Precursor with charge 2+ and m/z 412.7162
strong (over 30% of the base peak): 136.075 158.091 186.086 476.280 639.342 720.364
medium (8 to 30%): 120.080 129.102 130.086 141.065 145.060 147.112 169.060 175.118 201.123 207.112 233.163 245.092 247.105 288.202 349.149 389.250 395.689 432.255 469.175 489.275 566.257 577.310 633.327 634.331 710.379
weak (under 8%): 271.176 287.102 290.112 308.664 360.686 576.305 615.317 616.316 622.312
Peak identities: 175.118 = y1 | 288.202 = y2 | 389.250 = y3 | 476.280 = y4 | 639.342 = y5 | 710.379 = y6 | 186.086 = b2 | 349.149 = b3 | 271.176 = y2-NH3 | 622.312 = y5-NH3 | 169.060 = b2-NH3 | 158.091 = a2 | 136.075 = immonium Y
Possible peptides:
1. NAYSTLR (prob. 0.99)
Modifications: none
Monoisotopic mass: 823.4188 Da
Precursor error: -1.2 ppm
Share of listed intensity explained: 56%
Bonds covered: 6 of 6
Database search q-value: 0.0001
Protein match: Dipeptidyl Peptidase Four (IV) family (dpf-3, H2KZK7)
Species: Caenorhabditis elegans
Observed mass: 823.418 Da

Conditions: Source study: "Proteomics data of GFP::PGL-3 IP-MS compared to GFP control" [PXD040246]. Sample species: Caenorhabditis elegans. Sample conditions: material: embryos; treatment: heat stress (26 °C); extract: GFP-Trap immunoprecipitation. Cleaved with trypsin. Instrument used: Orbitrap Exploris 480. Fragmentation used: HCD.